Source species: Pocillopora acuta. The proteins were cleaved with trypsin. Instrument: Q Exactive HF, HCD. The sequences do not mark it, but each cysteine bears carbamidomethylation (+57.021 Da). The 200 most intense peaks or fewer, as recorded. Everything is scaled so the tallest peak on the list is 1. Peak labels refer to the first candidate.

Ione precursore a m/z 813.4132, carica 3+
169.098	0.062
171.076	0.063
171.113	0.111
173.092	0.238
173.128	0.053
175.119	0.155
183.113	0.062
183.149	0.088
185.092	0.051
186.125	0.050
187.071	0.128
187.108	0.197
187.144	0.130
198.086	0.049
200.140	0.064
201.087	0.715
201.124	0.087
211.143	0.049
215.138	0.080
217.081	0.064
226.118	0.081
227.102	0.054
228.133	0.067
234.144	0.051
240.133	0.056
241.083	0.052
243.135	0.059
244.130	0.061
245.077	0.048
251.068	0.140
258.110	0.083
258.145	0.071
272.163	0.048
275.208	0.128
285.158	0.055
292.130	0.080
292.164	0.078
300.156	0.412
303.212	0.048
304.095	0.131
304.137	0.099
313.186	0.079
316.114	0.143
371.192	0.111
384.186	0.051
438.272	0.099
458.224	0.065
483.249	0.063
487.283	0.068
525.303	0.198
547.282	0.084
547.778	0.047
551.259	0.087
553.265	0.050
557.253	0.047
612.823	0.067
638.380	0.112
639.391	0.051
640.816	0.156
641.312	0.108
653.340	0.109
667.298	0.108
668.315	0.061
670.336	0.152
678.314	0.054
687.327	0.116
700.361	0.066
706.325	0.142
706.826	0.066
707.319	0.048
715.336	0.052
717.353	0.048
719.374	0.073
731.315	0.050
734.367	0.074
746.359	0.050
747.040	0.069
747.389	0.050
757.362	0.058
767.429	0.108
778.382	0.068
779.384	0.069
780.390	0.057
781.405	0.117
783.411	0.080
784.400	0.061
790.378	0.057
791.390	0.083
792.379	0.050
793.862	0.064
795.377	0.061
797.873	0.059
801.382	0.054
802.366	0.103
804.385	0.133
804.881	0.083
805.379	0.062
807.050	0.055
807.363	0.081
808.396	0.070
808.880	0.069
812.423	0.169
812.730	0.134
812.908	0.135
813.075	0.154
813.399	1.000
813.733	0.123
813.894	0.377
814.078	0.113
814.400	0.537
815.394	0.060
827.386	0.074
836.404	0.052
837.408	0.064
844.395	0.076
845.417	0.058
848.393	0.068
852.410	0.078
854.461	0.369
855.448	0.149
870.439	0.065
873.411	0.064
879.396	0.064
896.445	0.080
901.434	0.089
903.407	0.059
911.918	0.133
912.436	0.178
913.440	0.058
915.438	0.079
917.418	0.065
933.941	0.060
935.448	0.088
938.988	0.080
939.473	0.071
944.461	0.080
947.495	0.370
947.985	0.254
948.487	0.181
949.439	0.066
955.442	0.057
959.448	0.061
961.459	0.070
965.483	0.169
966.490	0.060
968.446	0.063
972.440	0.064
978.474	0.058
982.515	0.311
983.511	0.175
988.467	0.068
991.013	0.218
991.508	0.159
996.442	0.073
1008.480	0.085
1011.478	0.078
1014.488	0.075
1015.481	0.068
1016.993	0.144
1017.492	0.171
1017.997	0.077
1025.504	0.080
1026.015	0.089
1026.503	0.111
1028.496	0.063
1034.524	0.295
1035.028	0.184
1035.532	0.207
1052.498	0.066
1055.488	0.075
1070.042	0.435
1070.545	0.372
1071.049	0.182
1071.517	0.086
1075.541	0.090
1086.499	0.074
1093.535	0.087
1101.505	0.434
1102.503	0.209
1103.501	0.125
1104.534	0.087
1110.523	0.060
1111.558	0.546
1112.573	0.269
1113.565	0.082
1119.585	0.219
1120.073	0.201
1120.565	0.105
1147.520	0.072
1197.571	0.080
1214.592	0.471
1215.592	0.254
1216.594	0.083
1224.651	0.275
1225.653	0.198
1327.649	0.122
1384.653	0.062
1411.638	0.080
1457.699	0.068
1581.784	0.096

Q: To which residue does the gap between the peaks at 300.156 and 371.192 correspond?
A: The step is 71.036; alanine (A) has residue mass 71.037 and matches it.

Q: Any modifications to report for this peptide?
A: No modifications to list.

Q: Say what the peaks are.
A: int. VA 171.113, a2 173.092, int. LS-CO 173.128, int. LS-H2O 183.113, int. SP 185.092, b2 201.087, int. LS 201.124, int. EI-CO 215.138, int. SE 217.081, int. VAS-H2O 240.133, int. EI 243.135, int. KD 244.130, int. DE 245.077, int. EQ 258.110, int. VAS 258.145, a3 272.163, y2 275.208, int. YK 292.164, b3 300.156, int. PSK 313.186, b4 371.192, y3 438.272, b5 458.224, y8-NH3++ 483.249, y4 525.303, y9-H2O++ 547.282, y9-H2O++ 13C 547.778, b11++ 551.259, int. PSKDE 557.253, y10++ 612.823, y5 638.380, int. PSKDEI 670.336, y6 767.429, b16++ 836.404, y7 854.461, y14++ 855.448, y16-NH3++ 938.988, y16++ 947.495, b10-NH3 955.442, y8-NH3 965.483, y8-NH3 13C 966.490, y8 982.515, y8 13C 983.511, y17++ 991.013, y17++ 13C 991.508, y18-H2O++ 1025.504, y18-H2O++ 13C 1026.015, y18++ 1034.524, y18++ 13C 1035.028, y18++ 13C2 1035.532, y19++ 1070.042, y19++ 13C 1070.545, y19++ 13C2 1071.049, y9-H2O 1093.535, b11 1101.505, b11 13C 1102.503, b11 13C2 1103.501, y9 1111.558, y20++ 1119.585, b12-NH3 1197.571, b12 1214.592, b12 13C 1215.592, b12 13C2 1216.594, y10 1224.651, y10 13C 1225.653, y13 1581.784

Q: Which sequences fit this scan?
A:
1) AEVASSPSKDEIIEQSELSYKK - 0.99